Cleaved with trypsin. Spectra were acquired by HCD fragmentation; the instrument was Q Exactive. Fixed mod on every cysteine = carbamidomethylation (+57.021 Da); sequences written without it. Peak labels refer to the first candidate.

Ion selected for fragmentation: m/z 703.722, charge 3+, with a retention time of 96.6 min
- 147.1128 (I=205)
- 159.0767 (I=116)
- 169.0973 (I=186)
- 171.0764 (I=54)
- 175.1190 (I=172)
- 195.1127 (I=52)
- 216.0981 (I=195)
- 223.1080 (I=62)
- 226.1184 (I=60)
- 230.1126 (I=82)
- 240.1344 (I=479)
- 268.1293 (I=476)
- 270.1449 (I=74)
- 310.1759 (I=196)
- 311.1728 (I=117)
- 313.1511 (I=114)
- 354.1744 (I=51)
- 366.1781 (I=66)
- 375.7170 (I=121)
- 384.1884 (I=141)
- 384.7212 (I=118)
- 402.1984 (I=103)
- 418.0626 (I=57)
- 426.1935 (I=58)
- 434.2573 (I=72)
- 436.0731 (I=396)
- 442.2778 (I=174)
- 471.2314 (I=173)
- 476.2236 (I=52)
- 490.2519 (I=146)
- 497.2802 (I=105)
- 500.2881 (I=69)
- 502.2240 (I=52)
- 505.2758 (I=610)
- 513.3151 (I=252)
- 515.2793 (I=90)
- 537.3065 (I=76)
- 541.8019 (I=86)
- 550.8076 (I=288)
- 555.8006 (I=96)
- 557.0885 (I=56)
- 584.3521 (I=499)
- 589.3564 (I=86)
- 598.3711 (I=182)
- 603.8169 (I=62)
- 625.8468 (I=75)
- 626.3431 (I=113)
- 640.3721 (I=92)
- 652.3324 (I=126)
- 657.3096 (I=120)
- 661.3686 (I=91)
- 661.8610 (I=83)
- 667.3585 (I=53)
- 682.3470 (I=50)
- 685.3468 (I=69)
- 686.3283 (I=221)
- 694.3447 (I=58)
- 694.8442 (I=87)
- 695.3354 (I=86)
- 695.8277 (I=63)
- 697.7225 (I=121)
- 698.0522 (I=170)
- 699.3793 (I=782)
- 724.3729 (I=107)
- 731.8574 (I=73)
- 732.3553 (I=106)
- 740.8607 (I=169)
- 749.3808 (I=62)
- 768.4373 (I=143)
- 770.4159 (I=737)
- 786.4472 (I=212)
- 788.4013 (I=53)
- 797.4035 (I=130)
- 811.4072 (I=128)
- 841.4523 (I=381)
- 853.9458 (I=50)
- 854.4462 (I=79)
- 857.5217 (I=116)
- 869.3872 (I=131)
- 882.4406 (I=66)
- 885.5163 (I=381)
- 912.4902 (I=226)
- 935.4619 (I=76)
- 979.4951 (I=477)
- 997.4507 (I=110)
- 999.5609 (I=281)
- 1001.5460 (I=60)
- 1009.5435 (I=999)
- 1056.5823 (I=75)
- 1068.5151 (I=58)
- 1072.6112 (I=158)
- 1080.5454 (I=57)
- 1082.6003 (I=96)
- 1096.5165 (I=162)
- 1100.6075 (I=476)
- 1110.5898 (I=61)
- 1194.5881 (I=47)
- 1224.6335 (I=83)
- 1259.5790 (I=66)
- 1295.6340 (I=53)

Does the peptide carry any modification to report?
Yes. To report: deamidation on N16.

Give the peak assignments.
175.1190: y(1) +R | 442.2778: y(4) +PVA | 513.3151: y(5) +A | 584.3521: y(6) +A | 699.3793: y(7) +N[+0.9840] | 770.4159: y(8) +A | 841.4523: y(9) +A | 912.4902: y(10) +A | 1009.5435: y(11) +P | 505.2758: y(11)(2+) | 1110.5898: y(12) +T | 555.8006: y(12)(2+) | 1224.6335: y(13) +N | 598.3711: b(6) | 786.4472: b(8) +TS | 885.5163: b(9) +V | 999.5609: b(10) +N | 500.2881: b(10)(2+) | 1100.6075: b(11) +T | 550.8076: b(11)(2+) | 682.3470: y(7)-17 | 603.8169: y(13)-18(2+) | 768.4373: b(8)-18 | 384.7212: b(8)-18(2+) | 434.2573: b(9)-18(2+) | 1082.6003: b(11)-18 | 541.8019: b(11)-18(2+) | 625.8468: b(13)-18(2+) | 626.3431: b(13)-17(2+) | 661.3686: b(14)-18(2+) | 661.8610: b(14)-17(2+) | 857.5217: a(9) | 1072.6112: a(11) | 697.7225: p-18(3+) | 159.0767: int(GT) | 169.0973: int(PA) | 216.0981: int(NT) | 230.1126: int(GTA) | 240.1344: int(PAA) | 270.1449: int(TPA) | 311.1728: int(PAAA) | 313.1511: int(NTP) | 384.1884: int(NTPA) | 402.1984: int(TSVN) | 698.0522: p-18(3+) iso1

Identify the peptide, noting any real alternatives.
* LRGTAVTSVNTPAAAN[+0.9840]AAPVAR, probability 99%

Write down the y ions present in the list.
y1, y4, y5, y6, y7, y8, y9, y10, y11, y12 and y13.

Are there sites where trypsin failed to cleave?
Cleavage was missed after R2, for a total of 1.

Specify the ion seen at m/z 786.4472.
mz=786.4472; ion=b(8); description=the first 8 residues (LRGTAVTS), charge 1+